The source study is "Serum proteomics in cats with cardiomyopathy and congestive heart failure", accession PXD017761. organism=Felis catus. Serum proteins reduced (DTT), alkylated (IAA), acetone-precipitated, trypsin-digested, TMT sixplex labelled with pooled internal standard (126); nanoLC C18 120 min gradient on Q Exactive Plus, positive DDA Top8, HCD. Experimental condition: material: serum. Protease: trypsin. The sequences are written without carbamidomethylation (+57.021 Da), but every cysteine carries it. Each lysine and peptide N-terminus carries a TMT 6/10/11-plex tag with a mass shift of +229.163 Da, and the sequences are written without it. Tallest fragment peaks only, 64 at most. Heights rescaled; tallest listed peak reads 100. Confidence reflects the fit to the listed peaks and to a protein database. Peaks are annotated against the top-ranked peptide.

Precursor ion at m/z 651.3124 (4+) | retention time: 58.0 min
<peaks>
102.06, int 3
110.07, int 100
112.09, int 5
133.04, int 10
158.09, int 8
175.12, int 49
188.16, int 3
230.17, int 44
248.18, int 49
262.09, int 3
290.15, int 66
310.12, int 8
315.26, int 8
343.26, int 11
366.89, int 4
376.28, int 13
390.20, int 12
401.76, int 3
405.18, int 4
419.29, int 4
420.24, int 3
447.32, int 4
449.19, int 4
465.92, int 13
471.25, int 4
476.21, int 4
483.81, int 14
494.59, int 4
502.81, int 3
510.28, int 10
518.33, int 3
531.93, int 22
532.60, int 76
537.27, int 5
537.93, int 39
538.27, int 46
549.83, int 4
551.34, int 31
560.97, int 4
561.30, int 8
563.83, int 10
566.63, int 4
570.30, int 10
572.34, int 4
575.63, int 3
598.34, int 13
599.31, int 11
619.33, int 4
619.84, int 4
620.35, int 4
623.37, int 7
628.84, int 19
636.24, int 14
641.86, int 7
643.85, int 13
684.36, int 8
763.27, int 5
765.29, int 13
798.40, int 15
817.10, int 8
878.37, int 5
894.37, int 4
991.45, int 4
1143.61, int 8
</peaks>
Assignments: 102.06 is Imm-E, 110.07 is Imm-H, 112.09 is Imm-R-NH3, 133.04 is Imm-C(cam), 158.09 is y1-NH3, 175.12 is y1, 230.17 is whole tag, 290.15 is y2, 310.12 is y5-NH3++, 315.26 is a1, 343.26 is b1, 405.18 is y3, 419.29 is b3++, 471.25 is DLLE internal, 476.21 is y4, 483.81 is b4++, 537.93 is b9+++, 538.27 is b9+++ M+1, 563.83 is b5++, 575.63 is b10+++, 636.24 is y5, 643.85 is b6++, 765.29 is y6, 878.37 is y7, 991.45 is y8
ID: IHKECCH(+15.99)GDLLECADDR
Confidence in the match: 0.65
Could also be: something else, 0.35